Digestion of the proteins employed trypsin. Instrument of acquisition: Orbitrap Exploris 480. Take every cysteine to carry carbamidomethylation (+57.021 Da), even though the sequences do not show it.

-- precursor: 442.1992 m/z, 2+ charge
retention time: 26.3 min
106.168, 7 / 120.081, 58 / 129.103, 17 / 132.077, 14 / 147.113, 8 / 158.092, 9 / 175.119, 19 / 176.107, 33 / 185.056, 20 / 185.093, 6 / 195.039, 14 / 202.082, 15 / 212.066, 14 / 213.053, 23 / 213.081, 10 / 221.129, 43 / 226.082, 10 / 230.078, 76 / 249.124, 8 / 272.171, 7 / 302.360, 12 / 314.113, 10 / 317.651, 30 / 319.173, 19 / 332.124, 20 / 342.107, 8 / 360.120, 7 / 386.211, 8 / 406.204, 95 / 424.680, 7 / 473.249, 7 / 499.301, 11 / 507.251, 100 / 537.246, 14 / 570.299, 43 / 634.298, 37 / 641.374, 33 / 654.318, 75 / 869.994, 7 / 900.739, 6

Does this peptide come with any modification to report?
None to report.

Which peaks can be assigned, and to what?
- 175.119: y1 +R
- 319.173: y3 +GS
- 406.204: y4 +S
- 507.251: y5 +T
- 654.318: y6 +F
- 230.078: b2 +DN
- 158.092: y1-NH3
- 212.066: b2-H2O
- 213.053: b2-NH3
- 360.120: b3-NH3
- 202.082: a2
- 221.129: int. FT-CO
- 249.124: int. FT
- 120.081: imm F

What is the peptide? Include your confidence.
DNFTSGSR (confident, 99%)

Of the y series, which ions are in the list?
y1, y3, y4, y5 and y6.

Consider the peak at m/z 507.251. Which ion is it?
The peak at m/z 507.251 is y5: the last 5 residues (TSGSR), charge 1+.

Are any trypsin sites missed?
It has none.

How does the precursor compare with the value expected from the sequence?
Calculation gives m/z 442.1989, hence an error of +0.8 ppm.